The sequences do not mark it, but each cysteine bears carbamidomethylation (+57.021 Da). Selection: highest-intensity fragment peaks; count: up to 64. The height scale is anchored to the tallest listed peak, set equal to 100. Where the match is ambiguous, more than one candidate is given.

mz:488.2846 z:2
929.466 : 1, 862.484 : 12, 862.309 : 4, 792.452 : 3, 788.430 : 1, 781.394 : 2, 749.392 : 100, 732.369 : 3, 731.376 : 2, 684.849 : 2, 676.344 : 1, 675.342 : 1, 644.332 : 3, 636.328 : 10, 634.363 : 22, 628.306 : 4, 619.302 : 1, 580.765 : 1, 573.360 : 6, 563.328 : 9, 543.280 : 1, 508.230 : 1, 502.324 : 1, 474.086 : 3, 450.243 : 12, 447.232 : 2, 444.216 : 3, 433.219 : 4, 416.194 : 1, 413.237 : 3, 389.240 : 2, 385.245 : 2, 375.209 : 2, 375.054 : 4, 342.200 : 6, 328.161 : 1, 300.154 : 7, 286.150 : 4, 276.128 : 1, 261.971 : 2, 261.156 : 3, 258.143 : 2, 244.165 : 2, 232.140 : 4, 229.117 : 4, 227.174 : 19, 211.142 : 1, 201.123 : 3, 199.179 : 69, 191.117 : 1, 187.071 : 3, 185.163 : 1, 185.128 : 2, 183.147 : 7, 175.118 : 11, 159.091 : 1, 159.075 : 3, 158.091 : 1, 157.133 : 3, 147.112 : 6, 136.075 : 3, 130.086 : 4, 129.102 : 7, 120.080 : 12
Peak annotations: 749.392 y6 | 199.179 a2 | 634.363 y5 | 227.174 b2 | 120.080 F immonium | 450.243 y3 | 175.118 y1 | 563.328 y4 | 300.154 int(IDA) | 342.200 b3 | 433.219 y3-NH3 | 229.117 int(ID) | 286.150 y2-NH3 | 157.133 int(AI-CO) | 201.123 int(ID-CO) | 159.075 int(DA-CO) | 413.237 b4 | 732.369 y6-NH3 | 187.071 int(DA) | 185.128 int(AI) | 731.376 y6-H2O | 385.245 a4 | 158.091 y1-NH3
Peptide: LIDAIFQR
Conf.: 99%
Alternative assignments: none close
Mods: none | Formula: C45H74N12O12 | Error: -0.3 ppm | Explained intensity: 72% | Backbone bonds with an ion: 5 of 7 | Protein: SKN-1 Dependent Zygotic transcript (sdz-30, O02297) | Protein's organism: Caenorhabditis elegans | Neutral mass: 974.555 Da

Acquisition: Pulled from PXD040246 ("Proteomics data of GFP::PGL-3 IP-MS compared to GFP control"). Taxon: Caenorhabditis elegans. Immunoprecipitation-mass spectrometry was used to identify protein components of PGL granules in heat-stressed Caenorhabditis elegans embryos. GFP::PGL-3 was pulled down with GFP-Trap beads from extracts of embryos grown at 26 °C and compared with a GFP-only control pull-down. Sample conditions: material: embryos; treatment: heat stress (26 °C); extract: GFP-Trap immunoprecipitation. The digesting enzyme was trypsin. The fragmentation method was HCD, and the measurements were made on Orbitrap Exploris 480.